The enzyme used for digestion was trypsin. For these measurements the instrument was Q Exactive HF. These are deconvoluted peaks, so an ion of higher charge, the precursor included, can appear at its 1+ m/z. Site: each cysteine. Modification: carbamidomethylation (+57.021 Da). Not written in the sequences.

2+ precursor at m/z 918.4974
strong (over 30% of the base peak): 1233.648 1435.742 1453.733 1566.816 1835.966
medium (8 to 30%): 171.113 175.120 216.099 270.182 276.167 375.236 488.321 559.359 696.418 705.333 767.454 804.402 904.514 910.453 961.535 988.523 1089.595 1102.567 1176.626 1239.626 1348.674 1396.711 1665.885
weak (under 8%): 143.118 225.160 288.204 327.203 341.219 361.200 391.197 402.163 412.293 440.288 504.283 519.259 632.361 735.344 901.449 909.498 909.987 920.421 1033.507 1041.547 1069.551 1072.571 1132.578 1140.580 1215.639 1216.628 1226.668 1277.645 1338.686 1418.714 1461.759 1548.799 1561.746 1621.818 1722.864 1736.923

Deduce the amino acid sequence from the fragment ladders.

Since the precursor at m/z 918.4974 has charge 2+, its neutral mass is 1834.980 Da.

Here is the y series, read from the C-terminus and starting from water plus a proton (19.018):
y1 175.120: +156.102 = R
y2 288.204: +113.084 = L/I
y3 375.236: +87.032 = S
y4 488.321: +113.085 = L/I
y5 559.359: +71.038 = A
y6 696.418: +137.059 = H
y7 767.454: +71.036 = A
y8 904.514: +137.060 = H
y9 961.535: +57.021 = G
y10 1089.595: +128.060 = Q
y11 1176.626: +87.031 = S
y12 1233.648: +57.022 = G
y13 1396.711: +163.063 = Y
y14 1453.733: +57.022 = G
y15 1566.816: +113.083 = L/I
y16 1665.885: +99.069 = V
y17 1736.923: +71.038 = A
Gap between the last y ion and the whole peptide (MH+): 99.06 = V

The b-ion series, read from the N-terminus, with a start of 1.007 (one proton):
b2 171.113: +170.106 = tentatively A + V, or G + L/I, order unknown
b3 270.182: +99.069 = V
b5 440.288: +170.106 = tentatively A + V, or G + L/I, order unknown
b ion 1069.551: +629.263 = an open gap
b ion 1140.580: +71.029 = A
b ion 1277.645: +137.065 = H
b ion 1348.674: +71.029 = A
b ion 1461.759: +113.085 = L/I
b ion 1548.799: +87.040 = S
Difference between MH+ less water and the last b ion: 269.18 = tentatively L/I + R, order unknown

The matching peptide is VAVLGYGSQGHAHALSLR; 1834.980 Da is its calculated mass. The steps do not tell L from I, so the letters chosen there are not shown by the ladders.

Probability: 0.99
Ions assigned: 1453.733 y(14) | 1566.816 y(15) | 1233.648 y(12) | 1396.711 y(13) | 270.182 b(3) | 171.113 b(2) | 961.535 y(9) | 1665.885 y(16) | 696.418 y(6) | 1176.626 y(11) | 767.454 y(7) | 559.359 y(5) | 175.120 y(1) | 1089.595 y(10) | 375.236 y(3) | 904.514 y(8) | 216.099 int SQ | 1348.674 b(14) | 488.321 y(4) | 1548.799 b(16) | 1736.923 y(17) | 909.987 prec-NH3(2+) | 341.219 int AVLG | 1277.645 b(13) | 1140.580 b(12) | 1069.551 b(11) | 909.498 prec-H2O(2+) | 391.197 int LGYG | 1461.759 b(15) | 143.118 a(2) | 1072.571 y(10)-NH3 | 1041.547 a(11) | 440.288 b(5) | 412.293 a(5) | 1216.628 y(12)-NH3 | 1215.639 y(12)-H2O | 288.204 y(2)